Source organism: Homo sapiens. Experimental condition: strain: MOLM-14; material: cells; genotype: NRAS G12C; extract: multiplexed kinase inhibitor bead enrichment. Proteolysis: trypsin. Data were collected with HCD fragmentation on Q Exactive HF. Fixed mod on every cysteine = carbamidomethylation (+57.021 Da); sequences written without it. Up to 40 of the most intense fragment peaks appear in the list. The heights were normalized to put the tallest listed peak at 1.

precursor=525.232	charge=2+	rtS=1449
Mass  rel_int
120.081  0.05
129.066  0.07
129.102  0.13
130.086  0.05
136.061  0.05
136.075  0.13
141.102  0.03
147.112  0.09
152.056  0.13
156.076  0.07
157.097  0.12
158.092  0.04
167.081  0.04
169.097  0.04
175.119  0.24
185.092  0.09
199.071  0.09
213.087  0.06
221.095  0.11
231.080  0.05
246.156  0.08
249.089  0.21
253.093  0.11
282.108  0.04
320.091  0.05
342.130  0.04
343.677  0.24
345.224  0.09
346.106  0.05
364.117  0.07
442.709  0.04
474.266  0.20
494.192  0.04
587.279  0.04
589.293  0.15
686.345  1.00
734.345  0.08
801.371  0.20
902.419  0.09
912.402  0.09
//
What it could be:
#1 M[+15.9949]TDPDEVAR, probability 99%
Molecular formula: C41H68N12O18S; Monoisotopic mass: 1048.4495 Da; Explained intensity: 67%; Bond coverage: 8 of 8; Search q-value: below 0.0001; Measured neutral mass: 1048.449 Da
Peak identities: [(686.345, "y6"), (343.677, "y6^2"), (175.119, "y1"), (249.089, "b2"), (474.266, "y4"), (801.371, "y7"), (589.293, "y5"), (221.095, "a2"), (185.092, "b2-64"), (345.224, "y3"), (902.419, "y8"), (246.156, "y2"), (364.117, "b3"), (213.087, "int. DP"), (231.080, "b2-18"), (346.106, "b3-18"), (158.092, "y1-17"), (442.709, "y8-18^2"), (342.130, "int. PDE")]